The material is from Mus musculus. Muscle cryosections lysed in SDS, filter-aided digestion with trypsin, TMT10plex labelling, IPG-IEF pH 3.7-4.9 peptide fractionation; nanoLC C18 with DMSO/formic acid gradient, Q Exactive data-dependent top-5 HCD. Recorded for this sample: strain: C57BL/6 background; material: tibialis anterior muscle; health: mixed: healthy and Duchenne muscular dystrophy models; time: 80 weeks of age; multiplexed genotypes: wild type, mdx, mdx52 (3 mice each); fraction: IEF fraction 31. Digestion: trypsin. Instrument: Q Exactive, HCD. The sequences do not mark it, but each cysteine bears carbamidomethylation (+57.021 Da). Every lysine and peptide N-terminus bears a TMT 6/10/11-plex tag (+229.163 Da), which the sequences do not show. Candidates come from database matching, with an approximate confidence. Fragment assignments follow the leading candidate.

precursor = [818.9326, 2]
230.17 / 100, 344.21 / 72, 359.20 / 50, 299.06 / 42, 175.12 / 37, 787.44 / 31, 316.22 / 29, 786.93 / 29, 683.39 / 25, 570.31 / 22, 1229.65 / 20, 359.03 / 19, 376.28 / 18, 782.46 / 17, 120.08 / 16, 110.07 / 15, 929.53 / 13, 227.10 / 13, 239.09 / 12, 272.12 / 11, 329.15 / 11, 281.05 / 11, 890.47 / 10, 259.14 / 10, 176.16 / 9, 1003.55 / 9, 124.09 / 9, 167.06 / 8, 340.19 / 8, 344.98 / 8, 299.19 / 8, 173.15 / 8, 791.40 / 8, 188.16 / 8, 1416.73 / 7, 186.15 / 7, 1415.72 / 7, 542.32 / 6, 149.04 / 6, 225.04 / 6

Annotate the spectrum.
120.08 imm. F
175.12 y1
230.17 intact tag
259.14 y2-NH3
316.22 a1
340.19 PEI internal
344.21 b1
359.20 y3-CH4SO
542.32 a3
570.31 b3
683.39 b4
782.46 b5
786.93 precursor-CH4SO^2+
787.44 precursor-CH4SO^2+ isotope
791.40 y7-CH4SO
890.47 y8-CH4SO
929.53 b6
1003.55 y9-CH4SO
1229.65 y11-CH4SO

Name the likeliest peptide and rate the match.
NPEIVFVADM(ox)TR, 99%

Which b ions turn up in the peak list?
b1, b3, b4, b5 and b6.

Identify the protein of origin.
Intermembrane lipid transfer protein VPS13A (Vps13a, Q5H8C4), residues 1553 to 1564.

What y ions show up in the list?
y1.